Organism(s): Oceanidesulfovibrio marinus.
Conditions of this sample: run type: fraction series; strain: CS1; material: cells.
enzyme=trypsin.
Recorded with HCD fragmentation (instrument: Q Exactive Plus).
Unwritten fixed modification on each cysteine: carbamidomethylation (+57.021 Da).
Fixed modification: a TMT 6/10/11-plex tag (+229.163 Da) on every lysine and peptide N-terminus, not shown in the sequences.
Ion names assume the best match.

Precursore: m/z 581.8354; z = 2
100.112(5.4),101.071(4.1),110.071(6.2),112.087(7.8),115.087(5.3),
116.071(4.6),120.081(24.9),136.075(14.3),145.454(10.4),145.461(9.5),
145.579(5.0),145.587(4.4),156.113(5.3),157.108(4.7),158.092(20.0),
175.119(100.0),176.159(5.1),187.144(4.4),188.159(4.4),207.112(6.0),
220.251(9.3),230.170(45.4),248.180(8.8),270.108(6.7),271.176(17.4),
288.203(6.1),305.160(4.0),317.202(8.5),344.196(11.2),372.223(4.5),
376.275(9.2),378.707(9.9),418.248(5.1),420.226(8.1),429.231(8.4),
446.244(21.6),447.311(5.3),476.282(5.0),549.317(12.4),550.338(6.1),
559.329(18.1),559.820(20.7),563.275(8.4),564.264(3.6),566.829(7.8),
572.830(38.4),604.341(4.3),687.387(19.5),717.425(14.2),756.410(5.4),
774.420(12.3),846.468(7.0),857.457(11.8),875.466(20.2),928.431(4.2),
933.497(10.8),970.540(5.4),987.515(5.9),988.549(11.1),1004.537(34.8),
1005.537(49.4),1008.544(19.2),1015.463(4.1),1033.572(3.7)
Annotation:
175.119 → y1
288.203 → y2
476.282 → y4
604.341 → y5
717.425 → y6
846.468 → y7
317.202 → b1
446.244 → b2
559.329 → b3
687.387 → b4
774.420 → b5
875.466 → b6
988.549 → b7
157.108 → y1-H2O
158.092 → y1-NH3
271.176 → y2-NH3
372.223 → y3-NH3
756.410 → b5-H2O
857.457 → b6-H2O
970.540 → b7-H2O
418.248 → a2
572.830 → precursor-H2O^2+
101.071 → imm(Q)
112.087 → imm(R-NH3)
230.170 → tag ion
Peptide call: SELQSTLR
Estimated probability: 99%
Modifications: only the fixed ones; Bonds covered: 7 of 7